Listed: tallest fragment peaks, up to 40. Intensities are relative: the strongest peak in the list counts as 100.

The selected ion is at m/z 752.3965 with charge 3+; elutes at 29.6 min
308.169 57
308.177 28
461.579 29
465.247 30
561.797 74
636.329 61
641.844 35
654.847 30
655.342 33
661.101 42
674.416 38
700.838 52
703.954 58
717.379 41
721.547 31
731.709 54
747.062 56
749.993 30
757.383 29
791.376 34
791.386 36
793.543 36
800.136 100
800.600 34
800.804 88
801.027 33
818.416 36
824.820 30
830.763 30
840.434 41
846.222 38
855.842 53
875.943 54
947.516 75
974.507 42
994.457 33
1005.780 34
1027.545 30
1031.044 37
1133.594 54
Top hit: GHLAKIYAMHWGTDSRLLVS
Confidence: 0.90
Modifications: none; Monoisotopic mass: 2254.1681 Da; Error: -0.2 ppm; Intensity explained: 29%; Bond coverage: 6 of 19; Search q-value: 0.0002; Neutral mass: 2254.168 Da; Order not fixed by the main ion series: G1-H2, A4-I6, Y7-H10, G12-D14, S15-S20
Matched peaks: 947.516 y9; 561.797 b10^2+; 308.169 b3; 1133.594 y10; 974.507 y17^2+; 674.416 y6; 1031.044 y18^2+; 791.386 b14^2+; 818.416 y14^2+; 465.247 y9-H2O^2+; 654.847 b11^2+

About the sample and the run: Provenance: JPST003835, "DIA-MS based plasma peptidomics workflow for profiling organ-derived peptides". The specimen is from Mus musculus. Sample details: material: cerebellum; extract: endogenous peptide extract. Enzyme field: none; sample not digested. For these measurements the instrument was timsTOF HT.